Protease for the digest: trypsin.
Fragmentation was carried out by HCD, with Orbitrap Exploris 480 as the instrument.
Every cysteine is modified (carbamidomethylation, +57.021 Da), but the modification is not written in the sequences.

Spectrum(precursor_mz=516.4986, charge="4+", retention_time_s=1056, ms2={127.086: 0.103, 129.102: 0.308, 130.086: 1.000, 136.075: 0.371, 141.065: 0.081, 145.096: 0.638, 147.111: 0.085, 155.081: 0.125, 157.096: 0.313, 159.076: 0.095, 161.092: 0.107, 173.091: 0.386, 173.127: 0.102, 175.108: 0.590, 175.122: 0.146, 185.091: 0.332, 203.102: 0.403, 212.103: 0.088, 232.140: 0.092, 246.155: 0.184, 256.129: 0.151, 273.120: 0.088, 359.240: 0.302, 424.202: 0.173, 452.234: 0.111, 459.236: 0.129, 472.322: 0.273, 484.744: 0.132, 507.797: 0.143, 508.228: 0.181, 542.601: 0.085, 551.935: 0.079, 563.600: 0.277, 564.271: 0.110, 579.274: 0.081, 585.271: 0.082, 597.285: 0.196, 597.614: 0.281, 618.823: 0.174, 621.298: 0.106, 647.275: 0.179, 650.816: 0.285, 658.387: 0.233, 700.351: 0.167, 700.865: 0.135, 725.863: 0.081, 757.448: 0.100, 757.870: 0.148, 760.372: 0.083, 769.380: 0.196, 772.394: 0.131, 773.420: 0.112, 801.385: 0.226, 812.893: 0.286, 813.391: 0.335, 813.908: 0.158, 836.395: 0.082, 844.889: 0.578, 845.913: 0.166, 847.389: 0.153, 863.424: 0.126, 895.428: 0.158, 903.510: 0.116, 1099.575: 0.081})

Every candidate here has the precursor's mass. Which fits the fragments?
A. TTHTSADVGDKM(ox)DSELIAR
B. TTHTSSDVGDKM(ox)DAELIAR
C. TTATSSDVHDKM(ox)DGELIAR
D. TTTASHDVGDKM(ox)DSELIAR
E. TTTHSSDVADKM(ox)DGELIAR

TTATSSDVHDKM(ox)DGELIAR, labeled C.

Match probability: 99%
Fragment matches:
- 175.12: y1
- 246.16: y2
- 359.24: y3
- 472.32: y4
- 658.39: y6
- 773.42: y7
- 650.82: y11++
- 700.35: y12++
- 757.87: y13++
- 801.39: y14++
- 844.89: y15++
- 563.60: y15+++
- 895.43: y16++
- 597.29: y16+++
- 203.10: b2
- 508.23: b10++
- 1099.58: y10-CH4SO
- 618.82: y11-CH4SO++
- 725.86: y13-CH4SO++
- 769.38: y14-CH4SO++
- 836.40: y15-NH3++
- 863.42: y16-CH4SO++
- 185.09: b2-H2O
- 256.13: b3-H2O
- 175.11: a2